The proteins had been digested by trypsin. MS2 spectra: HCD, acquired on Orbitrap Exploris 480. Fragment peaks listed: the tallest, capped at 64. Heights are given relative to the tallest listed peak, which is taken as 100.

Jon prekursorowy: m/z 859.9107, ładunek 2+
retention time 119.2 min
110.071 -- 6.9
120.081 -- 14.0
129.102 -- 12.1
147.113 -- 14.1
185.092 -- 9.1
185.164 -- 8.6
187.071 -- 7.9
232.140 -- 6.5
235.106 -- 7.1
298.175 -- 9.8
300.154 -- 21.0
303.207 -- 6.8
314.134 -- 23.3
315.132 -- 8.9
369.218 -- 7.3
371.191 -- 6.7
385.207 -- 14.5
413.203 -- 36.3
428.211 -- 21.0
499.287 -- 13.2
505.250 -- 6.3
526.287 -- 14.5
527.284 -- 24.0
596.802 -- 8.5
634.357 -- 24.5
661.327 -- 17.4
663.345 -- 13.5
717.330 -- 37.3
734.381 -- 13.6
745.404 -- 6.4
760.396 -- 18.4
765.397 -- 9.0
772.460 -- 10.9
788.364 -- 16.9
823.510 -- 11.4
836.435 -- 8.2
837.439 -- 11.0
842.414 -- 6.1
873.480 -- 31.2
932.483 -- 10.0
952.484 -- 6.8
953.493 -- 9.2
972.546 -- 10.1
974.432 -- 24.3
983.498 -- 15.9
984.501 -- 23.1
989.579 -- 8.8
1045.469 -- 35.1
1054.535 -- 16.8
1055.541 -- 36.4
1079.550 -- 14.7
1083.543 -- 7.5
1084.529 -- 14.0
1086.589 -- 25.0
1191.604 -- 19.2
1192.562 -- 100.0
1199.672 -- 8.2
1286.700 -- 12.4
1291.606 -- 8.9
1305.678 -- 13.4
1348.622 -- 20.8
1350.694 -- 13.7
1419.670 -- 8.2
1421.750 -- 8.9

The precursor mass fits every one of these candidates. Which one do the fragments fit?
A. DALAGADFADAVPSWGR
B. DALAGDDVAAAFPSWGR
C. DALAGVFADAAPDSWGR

Option C.

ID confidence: 99%
Explained peaks: 717.330: y6, 1045.469: y10, 974.432: y9, 527.284: b6, 428.211: b5, 300.154: b3, 1348.622: y13, 788.364: y7, 120.081: imm(F), 499.287: a6, 1291.606: y12, 1419.670: y14, 187.071: b2, 371.191: b4, 232.140: y2, 505.250: y4